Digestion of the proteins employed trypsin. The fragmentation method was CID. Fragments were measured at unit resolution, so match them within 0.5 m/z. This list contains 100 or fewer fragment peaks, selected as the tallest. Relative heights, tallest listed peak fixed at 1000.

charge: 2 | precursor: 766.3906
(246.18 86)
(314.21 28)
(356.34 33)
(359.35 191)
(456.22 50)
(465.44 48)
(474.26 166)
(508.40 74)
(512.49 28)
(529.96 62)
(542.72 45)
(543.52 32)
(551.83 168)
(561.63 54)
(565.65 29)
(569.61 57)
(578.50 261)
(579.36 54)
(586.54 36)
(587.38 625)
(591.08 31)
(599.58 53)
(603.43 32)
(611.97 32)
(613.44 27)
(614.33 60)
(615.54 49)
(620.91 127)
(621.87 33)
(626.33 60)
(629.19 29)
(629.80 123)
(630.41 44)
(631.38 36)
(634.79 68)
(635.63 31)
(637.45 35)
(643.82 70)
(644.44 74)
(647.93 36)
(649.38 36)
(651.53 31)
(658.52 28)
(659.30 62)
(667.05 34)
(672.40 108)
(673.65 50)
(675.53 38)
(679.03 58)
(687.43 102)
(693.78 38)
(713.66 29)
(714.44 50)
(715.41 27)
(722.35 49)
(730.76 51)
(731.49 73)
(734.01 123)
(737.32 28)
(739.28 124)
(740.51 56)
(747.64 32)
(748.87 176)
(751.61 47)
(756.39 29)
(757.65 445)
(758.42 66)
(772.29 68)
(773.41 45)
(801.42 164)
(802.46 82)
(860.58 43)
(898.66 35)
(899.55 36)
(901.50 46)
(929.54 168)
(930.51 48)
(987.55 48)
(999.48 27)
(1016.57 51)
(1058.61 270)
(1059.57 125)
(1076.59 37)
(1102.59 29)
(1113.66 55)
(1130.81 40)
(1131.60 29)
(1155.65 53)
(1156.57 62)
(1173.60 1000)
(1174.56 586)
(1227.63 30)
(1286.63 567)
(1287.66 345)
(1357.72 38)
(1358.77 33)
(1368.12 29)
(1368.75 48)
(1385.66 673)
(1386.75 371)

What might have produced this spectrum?
ASGSVNREQEDIVK (99%)

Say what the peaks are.
y2: 246.18
y3: 359.35
y4: 474.26
y5: 603.43
y6: 731.49
y7: 860.58
y8: 1016.57
y12++: 687.43
b7: 672.40
b8: 801.42
b9: 929.54
b10: 1058.61
b11: 1173.60
b11++: 587.38
b12: 1286.63
b13: 1385.66
y6-NH3: 714.44
y9-NH3: 1113.66
b11-NH3: 1156.57
b13-NH3: 1368.75
a9: 901.50
a13: 1357.72
precursor-H2O++: 757.65
y6-NH3 M+1: 715.41
b8 M+1: 802.46
b9 M+1: 930.51
b10 M+1: 1059.57
b11 M+1: 1174.56
b12 M+1: 1287.66
b13 M+1: 1386.75

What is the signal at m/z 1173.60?
m/z 1173.60: b11, the first 11 residues (ASGSVNREQED), charge 1+.

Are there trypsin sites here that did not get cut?
missed=1; after R7.